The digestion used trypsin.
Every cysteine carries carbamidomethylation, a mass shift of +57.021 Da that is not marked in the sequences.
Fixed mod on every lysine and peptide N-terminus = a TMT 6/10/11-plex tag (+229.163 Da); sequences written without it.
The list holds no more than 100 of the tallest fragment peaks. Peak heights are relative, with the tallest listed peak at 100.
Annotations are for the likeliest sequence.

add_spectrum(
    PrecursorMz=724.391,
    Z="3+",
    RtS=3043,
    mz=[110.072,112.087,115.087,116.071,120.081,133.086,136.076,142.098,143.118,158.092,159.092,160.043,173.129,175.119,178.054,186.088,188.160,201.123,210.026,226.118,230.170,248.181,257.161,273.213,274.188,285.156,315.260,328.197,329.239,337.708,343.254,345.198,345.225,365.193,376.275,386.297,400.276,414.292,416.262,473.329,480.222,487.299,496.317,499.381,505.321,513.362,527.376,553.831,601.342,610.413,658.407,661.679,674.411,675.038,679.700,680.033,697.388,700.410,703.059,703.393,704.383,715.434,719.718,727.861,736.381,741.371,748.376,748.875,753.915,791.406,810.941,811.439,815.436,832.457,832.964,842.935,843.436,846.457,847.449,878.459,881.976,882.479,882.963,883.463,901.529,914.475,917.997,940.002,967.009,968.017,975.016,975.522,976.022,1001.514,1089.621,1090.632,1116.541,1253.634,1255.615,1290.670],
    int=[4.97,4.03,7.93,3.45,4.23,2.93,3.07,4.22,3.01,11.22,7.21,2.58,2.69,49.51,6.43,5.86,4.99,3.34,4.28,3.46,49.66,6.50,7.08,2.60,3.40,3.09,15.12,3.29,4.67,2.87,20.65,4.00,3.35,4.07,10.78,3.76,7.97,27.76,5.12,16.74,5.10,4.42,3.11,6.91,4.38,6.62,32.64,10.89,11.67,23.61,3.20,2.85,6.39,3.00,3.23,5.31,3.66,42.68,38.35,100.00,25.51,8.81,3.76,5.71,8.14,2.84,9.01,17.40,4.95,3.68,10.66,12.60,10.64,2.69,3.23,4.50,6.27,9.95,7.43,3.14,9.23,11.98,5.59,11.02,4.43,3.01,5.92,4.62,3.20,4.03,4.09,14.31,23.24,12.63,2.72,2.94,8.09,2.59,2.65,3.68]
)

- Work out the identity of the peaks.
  {"intact tag": 230.170, "y1": 175.119, "y7": 700.410, "precursor-CH4SO+++": 703.059, "b3": 527.376, "b2": 414.292, "b4-CH4SO": 610.413, "b1": 343.254, "a1": 315.260, "y9": 1001.514, "y6": 601.342, "y1-NH3": 158.092, "y8": 815.436, "b10++": 736.381, "y10": 1116.541, "imm. W": 159.092, "y2-NH3": 257.161, "a3": 499.381, "b4": 674.411, "b12++ isotope": 843.436, "y4": 416.262, "b12++": 842.935, "y5": 487.299, "imm. R-NH3": 112.087, "a2": 386.297, "y2": 274.188, "y3": 345.225, "y3-NH3": 328.197, "b13++": 878.459, "VNA internal": 285.156, "y11-NH3": 1255.615}

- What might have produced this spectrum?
  LALM[Oxidation]PQRDWDVNAAAVR 99%

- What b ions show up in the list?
  b1, b2, b3, b4, b10, b12 and b13.